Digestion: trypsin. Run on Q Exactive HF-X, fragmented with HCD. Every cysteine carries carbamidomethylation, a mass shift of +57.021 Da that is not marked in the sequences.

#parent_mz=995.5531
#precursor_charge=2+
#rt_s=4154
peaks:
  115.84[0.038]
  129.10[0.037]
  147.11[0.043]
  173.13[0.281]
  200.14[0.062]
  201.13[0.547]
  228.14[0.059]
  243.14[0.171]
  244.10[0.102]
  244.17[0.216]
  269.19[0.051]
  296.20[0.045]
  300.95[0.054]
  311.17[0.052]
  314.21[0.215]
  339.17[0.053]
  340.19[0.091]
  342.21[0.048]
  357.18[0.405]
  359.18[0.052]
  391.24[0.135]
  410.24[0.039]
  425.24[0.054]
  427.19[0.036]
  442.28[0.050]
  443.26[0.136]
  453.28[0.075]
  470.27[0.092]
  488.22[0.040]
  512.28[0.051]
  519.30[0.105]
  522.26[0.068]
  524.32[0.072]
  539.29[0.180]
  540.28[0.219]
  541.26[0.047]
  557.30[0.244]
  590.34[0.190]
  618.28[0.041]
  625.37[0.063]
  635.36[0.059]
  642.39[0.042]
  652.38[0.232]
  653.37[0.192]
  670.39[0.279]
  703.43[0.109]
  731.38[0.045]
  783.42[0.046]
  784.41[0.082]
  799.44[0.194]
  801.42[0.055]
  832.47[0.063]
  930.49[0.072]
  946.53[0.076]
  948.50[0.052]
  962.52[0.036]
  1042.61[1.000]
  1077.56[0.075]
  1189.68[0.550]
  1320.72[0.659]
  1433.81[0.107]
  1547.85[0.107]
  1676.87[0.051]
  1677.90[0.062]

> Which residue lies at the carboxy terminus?
Lysine, i.e. K.

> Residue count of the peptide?
17 residues in total.

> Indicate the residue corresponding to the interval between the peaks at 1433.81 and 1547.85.
Observed difference: 114.04. Matching residue: asparagine (N). Residue mass: 114.04.

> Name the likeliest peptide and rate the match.
  TVIENIMFPLEIAQFPK - firm

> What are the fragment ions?
y1-18 at 129.10, y1 at 147.11, a2 at 173.13, internal-NI-28 at 200.14, b2 at 201.13, internal-NI at 228.14, internal-IE at 243.14, internal-EN at 244.10, y2 at 244.17, b3-18 at 296.20, b3 at 314.21, internal-IEN-18 at 339.17, internal-PLE at 340.19, internal-VIE at 342.21, internal-IEN at 357.18, internal-NIM at 359.18, y3 at 391.24, b4 at 443.26, internal-PLEI at 453.28, internal-IENI at 470.27, internal-ENIM at 488.22, y4 at 519.30, internal-PLEIA at 524.32, b5-18 at 539.29, b5-17 at 540.28, b5 at 557.30, y5 at 590.34, a6 at 642.39, b6-18 at 652.38, b6 at 670.39, y6 at 703.43, b7-18 at 783.42, b7-17 at 784.41, b7 at 801.42, y7 at 832.47, b8-18 at 930.49, b8 at 948.50, y9 at 1042.61, y10 at 1189.68, y11 at 1320.72, y12 at 1433.81, y13 at 1547.85

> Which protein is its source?
Methionine ABC transporter ATP-binding protein (CKN69_05625, A0A2R8A2X3, Carnobacterium divergens), residues 98 to 114.

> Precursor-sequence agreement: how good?
We calculate m/z 995.5395, so the error is +13.6 ppm.

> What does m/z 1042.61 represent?
m/z 1042.61 corresponds to y9, i.e. the last 9 residues (PLEIAQFPK), charge 1+.

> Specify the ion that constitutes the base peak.
m/z 1042.61 represents y9, namely the last 9 residues (PLEIAQFPK), charge 1+.